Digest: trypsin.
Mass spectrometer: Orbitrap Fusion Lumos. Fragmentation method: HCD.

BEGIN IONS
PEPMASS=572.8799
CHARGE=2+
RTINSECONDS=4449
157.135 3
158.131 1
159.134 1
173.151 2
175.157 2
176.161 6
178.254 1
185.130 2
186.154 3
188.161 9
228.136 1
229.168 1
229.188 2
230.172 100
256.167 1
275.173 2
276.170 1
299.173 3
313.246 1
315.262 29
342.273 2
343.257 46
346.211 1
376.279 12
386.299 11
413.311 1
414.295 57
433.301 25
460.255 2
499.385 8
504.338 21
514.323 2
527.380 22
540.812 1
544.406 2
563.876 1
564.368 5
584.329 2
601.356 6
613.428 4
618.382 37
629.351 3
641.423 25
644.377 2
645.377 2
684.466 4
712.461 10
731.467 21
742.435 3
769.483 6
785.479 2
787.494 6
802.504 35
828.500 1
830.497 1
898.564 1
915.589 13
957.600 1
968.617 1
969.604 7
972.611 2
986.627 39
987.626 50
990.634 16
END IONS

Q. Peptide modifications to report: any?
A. Yes (a TMT 6/10/11-plex tag on the N-terminus and a TMT 6/10/11-plex tag on K7).

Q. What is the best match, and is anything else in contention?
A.
1. (tmt)-LAINAGK(tmt)	99%

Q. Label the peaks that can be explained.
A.
376.279 → y1
433.301 → y2
504.338 → y3
618.382 → y4
731.467 → y5
802.504 → y6
343.257 → b1
414.295 → b2
527.380 → b3
641.423 → b4
712.461 → b5
769.483 → b6
601.356 → y4-NH3
785.479 → y6-NH3
315.262 → a1
386.299 → a2
499.385 → a3
613.428 → a4
684.466 → a5
563.876 → precursor-H2O²⁺
564.368 → precursor-NH3²⁺
157.135 → AI-CO internal
185.130 → AI internal
228.136 → IN internal
299.173 → AIN internal
230.172 → whole tag

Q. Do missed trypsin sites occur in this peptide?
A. No.